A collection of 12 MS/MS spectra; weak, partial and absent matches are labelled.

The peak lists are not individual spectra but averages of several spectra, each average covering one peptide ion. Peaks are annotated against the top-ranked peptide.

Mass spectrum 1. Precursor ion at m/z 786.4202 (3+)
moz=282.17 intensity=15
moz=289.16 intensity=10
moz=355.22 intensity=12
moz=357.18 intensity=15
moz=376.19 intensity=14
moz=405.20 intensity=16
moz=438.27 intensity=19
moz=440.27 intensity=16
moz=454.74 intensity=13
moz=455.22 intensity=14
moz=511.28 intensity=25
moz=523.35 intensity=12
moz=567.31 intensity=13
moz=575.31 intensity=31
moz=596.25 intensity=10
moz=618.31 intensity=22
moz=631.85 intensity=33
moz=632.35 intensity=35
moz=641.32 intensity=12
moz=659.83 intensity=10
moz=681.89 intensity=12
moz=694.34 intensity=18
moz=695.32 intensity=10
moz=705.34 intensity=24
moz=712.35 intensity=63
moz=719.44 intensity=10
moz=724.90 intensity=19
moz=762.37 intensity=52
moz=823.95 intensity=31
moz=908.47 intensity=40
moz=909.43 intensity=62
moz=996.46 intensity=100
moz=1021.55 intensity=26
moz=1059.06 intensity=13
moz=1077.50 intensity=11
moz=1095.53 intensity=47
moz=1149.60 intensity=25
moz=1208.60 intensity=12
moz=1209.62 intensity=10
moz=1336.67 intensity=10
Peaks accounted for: [(289.16, "y(2) +NR"), (376.19, "y(3) +S"), (618.31, "y(5) +EL"), (705.34, "y(6) +S"), (762.37, "y(7) +G"), (909.43, "y(8) +F"), (455.22, "y(8)(2+)"), (996.46, "y(9) +S"), (1095.53, "y(10) +V"), (1208.60, "y(11) +I"), (1336.67, "y(12) +Q"), (712.35, "b(8)"), (908.47, "b(10) +PV"), (1021.55, "b(11) +L"), (1149.60, "b(12) +Q"), (659.83, "y(12)-H2O(2+)"), (596.25, "b(7)-NH3"), (694.34, "b(8)-H2O"), (695.32, "b(8)-NH3"), (438.27, "int. PVLQ")]
Candidate: QLAN(+0.98)GGAVPVLQIVSFGSELSNR
Confidence: 0.99
Other candidates: none found

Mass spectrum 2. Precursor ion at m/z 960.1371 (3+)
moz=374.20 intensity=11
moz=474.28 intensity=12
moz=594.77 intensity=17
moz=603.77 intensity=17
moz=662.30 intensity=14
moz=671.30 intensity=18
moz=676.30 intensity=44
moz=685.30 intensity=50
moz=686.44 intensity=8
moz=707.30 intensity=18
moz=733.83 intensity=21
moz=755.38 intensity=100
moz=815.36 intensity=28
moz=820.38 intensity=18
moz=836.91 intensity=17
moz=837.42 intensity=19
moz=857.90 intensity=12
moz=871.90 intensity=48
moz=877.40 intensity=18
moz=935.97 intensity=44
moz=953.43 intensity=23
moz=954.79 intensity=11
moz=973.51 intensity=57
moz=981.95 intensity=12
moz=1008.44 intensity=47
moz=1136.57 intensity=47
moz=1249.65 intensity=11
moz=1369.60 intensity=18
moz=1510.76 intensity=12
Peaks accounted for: [(474.28, "y(4)"), (686.44, "y(6) +LV"), (973.51, "y(9) +GDD"), (1136.57, "y(10) +Y"), (1249.65, "y(11) +L"), (755.38, "y(13)(2+) +PY"), (836.91, "y(14)(2+) +Y"), (935.97, "y(16)(2+) +PT"), (707.30, "b(8)"), (820.38, "b(9) +L"), (877.40, "b(10) +G"), (1008.44, "b(11) +M"), (603.77, "b(13)(2+) +PT"), (1369.60, "b(14) +Y"), (685.30, "b(14)(2+)"), (733.83, "b(15)(2+) +P"), (815.36, "b(16)(2+) +Y"), (871.90, "b(17)(2+) +L"), (953.43, "b(18)(2+) +Y"), (981.95, "b(19)(2+) +G"), (594.77, "b(13)-H2O(2+)"), (676.30, "b(14)-H2O(2+)"), (374.20, "int. PYL"), (837.42, "y(14)(2+) 13C")]
Candidate: SDHGGPGVLGMPTYPYLYGDDLVDVLK
Confidence: 0.99
Other candidates: none found

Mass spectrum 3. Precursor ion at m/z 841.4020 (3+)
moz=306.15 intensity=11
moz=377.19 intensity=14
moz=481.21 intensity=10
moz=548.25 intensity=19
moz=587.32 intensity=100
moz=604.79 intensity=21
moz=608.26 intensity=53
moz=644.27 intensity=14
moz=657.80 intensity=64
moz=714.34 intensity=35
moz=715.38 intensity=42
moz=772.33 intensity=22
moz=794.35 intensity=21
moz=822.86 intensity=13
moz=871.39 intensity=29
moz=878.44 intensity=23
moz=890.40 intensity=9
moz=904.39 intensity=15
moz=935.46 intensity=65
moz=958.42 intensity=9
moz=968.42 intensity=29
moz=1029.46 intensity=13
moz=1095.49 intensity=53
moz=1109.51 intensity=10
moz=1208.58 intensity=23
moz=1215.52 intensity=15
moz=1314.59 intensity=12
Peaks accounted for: [(306.15, "y(2) +MR"), (377.19, "y(3) +A"), (587.32, "y(5) +PL"), (715.38, "y(6) +Q"), (878.44, "y(7) +Y"), (935.46, "y(8) +G"), (1095.49, "y(9) +C(+57.02)"), (548.25, "y(9)(2+)"), (1208.58, "y(10) +L"), (604.79, "y(10)(2+)"), (481.21, "b(6)"), (644.27, "b(7) +Y"), (772.33, "b(8) +Q"), (871.39, "b(9) +V"), (958.42, "b(10) +S"), (1029.46, "b(11) +A"), (1215.52, "b(13) +GE"), (608.26, "b(13)(2+)"), (1314.59, "b(14) +V"), (657.80, "b(14)(2+)"), (714.34, "b(15)(2+) +L"), (794.35, "b(16)(2+) +C(+57.02)"), (822.86, "b(17)(2+) +G"), (904.39, "b(18)(2+) +Y"), (968.42, "b(19)(2+) +Q")]
Candidate: SHGGAAYQVSAGEVLC(+57.02)GYQPLAMR
Confidence: 0.99
Other candidates: none found

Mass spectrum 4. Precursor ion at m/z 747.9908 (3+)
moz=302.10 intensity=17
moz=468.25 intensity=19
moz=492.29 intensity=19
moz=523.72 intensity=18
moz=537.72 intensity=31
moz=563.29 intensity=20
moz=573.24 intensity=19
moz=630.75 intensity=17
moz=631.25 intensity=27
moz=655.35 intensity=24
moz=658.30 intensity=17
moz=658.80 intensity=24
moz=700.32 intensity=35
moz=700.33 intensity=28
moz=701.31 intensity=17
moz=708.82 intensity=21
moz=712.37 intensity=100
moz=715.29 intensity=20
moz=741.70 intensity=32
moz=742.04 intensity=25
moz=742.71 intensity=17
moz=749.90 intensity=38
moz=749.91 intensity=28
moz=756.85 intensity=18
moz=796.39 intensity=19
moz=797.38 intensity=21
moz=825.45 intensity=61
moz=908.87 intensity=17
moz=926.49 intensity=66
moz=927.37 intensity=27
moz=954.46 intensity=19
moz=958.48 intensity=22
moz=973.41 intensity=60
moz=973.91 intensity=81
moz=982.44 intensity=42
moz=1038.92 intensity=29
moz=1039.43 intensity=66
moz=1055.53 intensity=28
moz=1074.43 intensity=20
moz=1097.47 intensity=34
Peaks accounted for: [(796.39, "y(6)"), (982.44, "y(8) +GE"), (1097.47, "y(9) +D"), (658.30, "y(11)(2+) +FA"), (927.37, "b(8)"), (1074.43, "b(9) +F"), (537.72, "b(9)(2+)"), (573.24, "b(10)(2+) +A"), (630.75, "b(11)(2+) +D"), (908.87, "b(16)(2+)"), (973.41, "b(17)(2+) +E"), (1038.92, "b(18)(2+) +M"), (302.10, "int. DGE"), (658.80, "y(11)(2+) 13C"), (973.91, "b(17)(2+) 13C"), (1039.43, "b(18)(2+) 13C")]
Candidate: SC(+57.02)VWHAADFADGELKEEMF
Confidence: 0.90
Other candidates: none found

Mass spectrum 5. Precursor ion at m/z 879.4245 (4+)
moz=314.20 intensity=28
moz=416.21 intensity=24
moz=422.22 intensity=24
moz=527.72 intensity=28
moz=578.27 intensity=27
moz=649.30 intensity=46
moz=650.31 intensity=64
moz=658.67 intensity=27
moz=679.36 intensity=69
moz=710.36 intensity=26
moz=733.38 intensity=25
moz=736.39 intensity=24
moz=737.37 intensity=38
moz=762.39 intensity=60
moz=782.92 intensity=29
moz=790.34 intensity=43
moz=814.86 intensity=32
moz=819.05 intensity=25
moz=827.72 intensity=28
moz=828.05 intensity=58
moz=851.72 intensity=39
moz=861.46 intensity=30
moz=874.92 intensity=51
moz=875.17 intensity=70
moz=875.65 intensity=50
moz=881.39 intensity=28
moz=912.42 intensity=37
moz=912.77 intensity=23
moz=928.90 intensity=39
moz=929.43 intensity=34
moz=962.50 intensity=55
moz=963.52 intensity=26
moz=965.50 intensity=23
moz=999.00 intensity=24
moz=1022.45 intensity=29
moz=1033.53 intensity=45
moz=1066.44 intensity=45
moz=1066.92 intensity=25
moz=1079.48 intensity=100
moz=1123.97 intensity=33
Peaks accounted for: [(578.27, "y(6)"), (649.30, "y(7) +A"), (762.39, "y(8) +L"), (861.46, "y(9) +V"), (962.50, "y(10) +T"), (1033.53, "y(11) +A"), (679.36, "y(14)(2+) +PNL"), (527.72, "b(9)(2+)"), (814.86, "b(14)(2+)"), (928.90, "b(16)(2+) +VE"), (1079.48, "b(18)(2+) +WN(+0.98)"), (790.34, "b(20)(3+) +PN"), (828.05, "b(21)(3+) +L"), (851.72, "b(22)(3+) +A"), (422.22, "y(9)-H2O(2+)"), (999.00, "y(19)-H2O(2+)"), (874.92, "precursor-H2O(4+)"), (875.17, "precursor-NH3(4+)"), (314.20, "int. TVL")]
Candidate: SLHTFDSHEAEVFQVEWN(+0.98)PNLATVLASSAADK
Confidence: 0.65
Other candidates: SLHTFDSHEAEVFQ(+0.98)VEWNPNLATVLASSAADK (prob. 0.20)
Positional isomers that this scan does not fully resolve.

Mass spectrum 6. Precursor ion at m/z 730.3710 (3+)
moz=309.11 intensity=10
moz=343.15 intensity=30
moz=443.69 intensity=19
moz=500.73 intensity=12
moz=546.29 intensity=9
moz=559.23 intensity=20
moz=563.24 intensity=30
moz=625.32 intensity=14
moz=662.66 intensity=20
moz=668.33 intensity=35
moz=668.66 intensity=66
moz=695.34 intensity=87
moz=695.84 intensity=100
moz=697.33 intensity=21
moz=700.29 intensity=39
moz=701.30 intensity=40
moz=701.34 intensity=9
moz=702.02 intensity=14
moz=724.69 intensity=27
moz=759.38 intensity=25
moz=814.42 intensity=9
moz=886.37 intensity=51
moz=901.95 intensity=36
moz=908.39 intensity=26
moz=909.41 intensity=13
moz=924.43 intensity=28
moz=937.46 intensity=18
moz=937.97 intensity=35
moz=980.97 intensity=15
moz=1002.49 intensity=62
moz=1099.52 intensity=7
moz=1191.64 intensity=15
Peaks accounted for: [(563.24, "y(5)"), (700.29, "y(6) +H"), (886.37, "y(7) +W"), (443.69, "y(7)(2+)"), (695.34, "y(12)(2+)"), (759.38, "y(13)(2+) +K"), (901.95, "y(16)(2+) +GDL"), (937.46, "y(17)(2+) +A"), (625.32, "y(17)(3+)"), (668.33, "y(18)(3+) +E"), (701.34, "y(19)(3+) +V"), (559.23, "b(6)"), (546.29, "b(11)(2+)"), (724.69, "precursor-NH3(3+)"), (668.66, "y(18)(3+) 13C"), (695.84, "y(12)(2+) 13C"), (937.97, "y(17)(2+) 13C")]
Candidate: SVEAGDLKPPPVLWHEDSGR
Confidence: 0.90
Other candidates: none found

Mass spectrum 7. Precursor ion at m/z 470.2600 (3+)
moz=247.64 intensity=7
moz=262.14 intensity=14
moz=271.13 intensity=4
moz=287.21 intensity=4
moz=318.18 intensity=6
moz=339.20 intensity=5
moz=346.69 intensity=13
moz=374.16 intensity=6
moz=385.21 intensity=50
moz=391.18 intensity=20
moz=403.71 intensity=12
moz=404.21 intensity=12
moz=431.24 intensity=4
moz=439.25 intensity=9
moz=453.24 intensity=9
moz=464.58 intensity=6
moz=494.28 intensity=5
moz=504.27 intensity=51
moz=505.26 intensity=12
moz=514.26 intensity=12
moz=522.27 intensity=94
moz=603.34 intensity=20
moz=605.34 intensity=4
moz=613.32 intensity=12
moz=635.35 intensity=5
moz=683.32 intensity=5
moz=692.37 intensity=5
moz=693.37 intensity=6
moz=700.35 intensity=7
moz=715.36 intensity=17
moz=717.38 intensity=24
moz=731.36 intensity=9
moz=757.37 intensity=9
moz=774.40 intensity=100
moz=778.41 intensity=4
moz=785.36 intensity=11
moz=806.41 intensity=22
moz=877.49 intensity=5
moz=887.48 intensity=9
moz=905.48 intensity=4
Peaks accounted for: [(262.14, "y(2) +SR"), (391.18, "y(3) +E"), (504.27, "y(4) +I"), (603.34, "y(5) +V"), (717.38, "y(6) +N"), (774.40, "y(7) +G"), (887.48, "y(8) +L"), (385.21, "b(3) +RID"), (522.27, "b(4) +H"), (635.35, "b(5) +L"), (318.18, "b(5)(2+)"), (692.37, "b(6) +G"), (346.69, "b(6)(2+)"), (806.41, "b(7) +N"), (403.71, "b(7)(2+)"), (905.48, "b(8) +V"), (453.24, "b(8)(2+)"), (374.16, "y(3)-NH3"), (700.35, "y(6)-NH3"), (757.37, "y(7)-NH3"), (494.28, "a(4)"), (778.41, "a(7)"), (877.49, "a(8)"), (464.58, "precursor-NH3(3+)"), (271.13, "int. GNV"), (404.21, "b(7)(2+) 13C")]
Candidate: RIDHLGNVIESR
Confidence: 0.99
Other candidates: none found

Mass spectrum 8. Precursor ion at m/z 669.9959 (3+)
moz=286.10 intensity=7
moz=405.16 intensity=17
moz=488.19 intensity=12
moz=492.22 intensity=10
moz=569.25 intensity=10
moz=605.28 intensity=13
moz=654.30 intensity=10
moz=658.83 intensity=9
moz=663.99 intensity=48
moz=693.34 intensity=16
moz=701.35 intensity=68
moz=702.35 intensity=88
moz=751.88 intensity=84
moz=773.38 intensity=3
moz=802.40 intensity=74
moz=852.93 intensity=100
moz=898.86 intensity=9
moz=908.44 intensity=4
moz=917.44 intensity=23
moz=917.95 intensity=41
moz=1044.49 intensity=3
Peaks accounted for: [(701.35, "y(6)"), (658.83, "y(11)(2+)"), (702.35, "y(12)(2+) +S"), (751.88, "y(13)(2+) +V"), (802.40, "y(14)(2+) +T"), (852.93, "y(15)(2+) +T"), (405.16, "b(4)"), (605.28, "b(6) +TV"), (654.30, "b(12)(2+)"), (917.44, "b(17)(2+)"), (693.34, "y(12)-H2O(2+)"), (286.10, "b(3)-H2O"), (488.19, "b(5)-H2O"), (908.44, "b(17)-H2O(2+)"), (663.99, "precursor-H2O(3+)"), (917.95, "b(17)(2+) 13C")]
Candidate: SSETTVSRPQYAPLSDNR
Confidence: 0.90
Other candidates: none found

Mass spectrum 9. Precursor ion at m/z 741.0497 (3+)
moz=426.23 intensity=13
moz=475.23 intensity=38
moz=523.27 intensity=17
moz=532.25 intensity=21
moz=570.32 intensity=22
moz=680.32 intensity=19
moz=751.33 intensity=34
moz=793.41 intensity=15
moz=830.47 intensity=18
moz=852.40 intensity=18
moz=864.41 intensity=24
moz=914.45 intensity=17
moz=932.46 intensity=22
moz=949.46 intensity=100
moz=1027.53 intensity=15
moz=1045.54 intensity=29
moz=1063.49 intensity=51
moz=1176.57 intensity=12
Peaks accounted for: [(852.40, "y(7)"), (949.46, "y(8) +P"), (475.23, "y(8)(2+)"), (1063.49, "y(9) +N"), (532.25, "y(9)(2+)"), (1176.57, "y(10) +L"), (932.46, "b(10)"), (1045.54, "b(11) +L"), (426.23, "b(5)-H2O"), (914.45, "b(10)-H2O"), (1027.53, "b(11)-H2O")]
Candidate: SIVGSVTSSNLLNPQDDLSFK
Confidence: 0.90
Other candidates: none found

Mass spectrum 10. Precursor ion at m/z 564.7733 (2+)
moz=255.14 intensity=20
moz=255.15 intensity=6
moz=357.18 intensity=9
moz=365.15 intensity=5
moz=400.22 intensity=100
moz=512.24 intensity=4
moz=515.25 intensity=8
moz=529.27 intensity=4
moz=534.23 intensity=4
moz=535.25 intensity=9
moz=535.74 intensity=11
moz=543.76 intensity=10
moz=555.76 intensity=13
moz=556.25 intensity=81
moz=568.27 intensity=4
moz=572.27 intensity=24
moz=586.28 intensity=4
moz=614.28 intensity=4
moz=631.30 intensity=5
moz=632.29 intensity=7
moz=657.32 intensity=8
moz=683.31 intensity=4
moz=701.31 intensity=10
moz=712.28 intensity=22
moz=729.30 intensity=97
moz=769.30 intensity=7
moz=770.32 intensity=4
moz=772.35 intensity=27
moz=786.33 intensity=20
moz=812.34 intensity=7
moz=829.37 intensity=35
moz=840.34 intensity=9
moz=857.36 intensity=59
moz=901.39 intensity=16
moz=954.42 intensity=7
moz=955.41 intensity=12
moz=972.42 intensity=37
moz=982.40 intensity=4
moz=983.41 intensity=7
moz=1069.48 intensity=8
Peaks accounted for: [(400.22, "y(4)"), (515.25, "y(5) +D"), (572.27, "y(6) +G"), (701.31, "y(7) +E"), (772.35, "y(8) +A"), (901.39, "y(9) +E"), (972.42, "y(10) +A"), (357.18, "b(3) +RAE"), (614.28, "b(6) +AEG"), (729.30, "b(7) +D"), (365.15, "b(7)(2+)"), (786.33, "b(8) +G"), (857.36, "b(9) +A"), (954.42, "b(10) +P"), (255.14, "y(2)-NH3"), (683.31, "y(7)-H2O"), (955.41, "y(10)-NH3"), (712.28, "b(7)-NH3"), (769.30, "b(8)-NH3"), (840.34, "b(9)-NH3"), (586.28, "a(6)"), (829.37, "a(9)"), (555.76, "precursor-H2O(2+)"), (556.25, "precursor-NH3(2+)")]
Candidate: RAEAEGDGAPR
Confidence: 0.99
Other candidates: none found

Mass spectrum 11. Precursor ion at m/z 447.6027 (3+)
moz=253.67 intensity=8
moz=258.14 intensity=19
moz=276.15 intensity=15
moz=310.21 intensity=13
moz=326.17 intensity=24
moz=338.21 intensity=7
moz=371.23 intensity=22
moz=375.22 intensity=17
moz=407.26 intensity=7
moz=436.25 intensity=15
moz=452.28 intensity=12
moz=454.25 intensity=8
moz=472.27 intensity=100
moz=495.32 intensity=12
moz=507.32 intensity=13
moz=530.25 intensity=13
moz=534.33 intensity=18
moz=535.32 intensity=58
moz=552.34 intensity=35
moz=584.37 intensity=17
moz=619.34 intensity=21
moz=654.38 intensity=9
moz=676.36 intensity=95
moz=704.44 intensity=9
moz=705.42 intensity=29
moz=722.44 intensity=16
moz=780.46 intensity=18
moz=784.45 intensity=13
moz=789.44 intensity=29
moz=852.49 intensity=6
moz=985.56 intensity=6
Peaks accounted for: [(276.15, "y(2) +EK"), (375.22, "y(3) +V"), (472.27, "y(4) +P"), (619.34, "y(5) +F"), (676.36, "y(6) +G"), (789.44, "y(7) +I"), (985.56, "y(9) +PV"), (552.34, "b(5)"), (722.44, "b(7) +IG"), (258.14, "y(2)-H2O"), (454.25, "y(4)-H2O"), (338.21, "b(3)-H2O"), (436.25, "b(4)-NH3"), (534.33, "b(5)-H2O"), (535.32, "b(5)-NH3"), (704.44, "b(7)-H2O"), (705.42, "b(7)-NH3"), (852.49, "b(8)-NH3"), (310.21, "int. PVI"), (326.17, "int. PVE")]
Candidate: QVKPVIGFPVEK
Confidence: 0.99
Other candidates: none found

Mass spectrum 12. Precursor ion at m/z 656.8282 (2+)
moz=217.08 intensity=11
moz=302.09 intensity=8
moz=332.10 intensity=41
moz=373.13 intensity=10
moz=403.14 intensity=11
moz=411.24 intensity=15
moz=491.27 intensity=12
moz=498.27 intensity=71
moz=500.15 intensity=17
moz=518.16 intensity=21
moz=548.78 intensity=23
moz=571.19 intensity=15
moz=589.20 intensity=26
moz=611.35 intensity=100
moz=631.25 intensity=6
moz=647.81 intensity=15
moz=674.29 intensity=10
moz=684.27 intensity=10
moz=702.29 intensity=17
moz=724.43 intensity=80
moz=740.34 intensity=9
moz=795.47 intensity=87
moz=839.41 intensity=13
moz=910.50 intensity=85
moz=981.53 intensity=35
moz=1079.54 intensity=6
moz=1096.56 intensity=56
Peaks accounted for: [(411.24, "y(3) +HVR"), (498.27, "y(4) +S"), (611.35, "y(5) +L"), (724.43, "y(6) +L"), (795.47, "y(7) +A"), (910.50, "y(8) +D"), (981.53, "y(9) +A"), (491.27, "y(9)(2+)"), (1096.56, "y(10) +D"), (548.78, "y(10)(2+)"), (217.08, "b(2) +SE"), (332.10, "b(3) +D"), (403.14, "b(4) +A"), (518.16, "b(5) +D"), (589.20, "b(6) +A"), (702.29, "b(7) +L"), (1079.54, "y(10)-NH3"), (500.15, "b(5)-H2O"), (571.19, "b(6)-H2O"), (684.27, "b(7)-H2O"), (674.29, "a(7)"), (647.81, "precursor-H2O(2+)"), (302.09, "int. DAD"), (373.13, "int. DADA")]
Candidate: SEDADALLSHVR
Confidence: 0.99
Other candidates: none found

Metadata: The sample comes from Zea mays. These are CID spectra.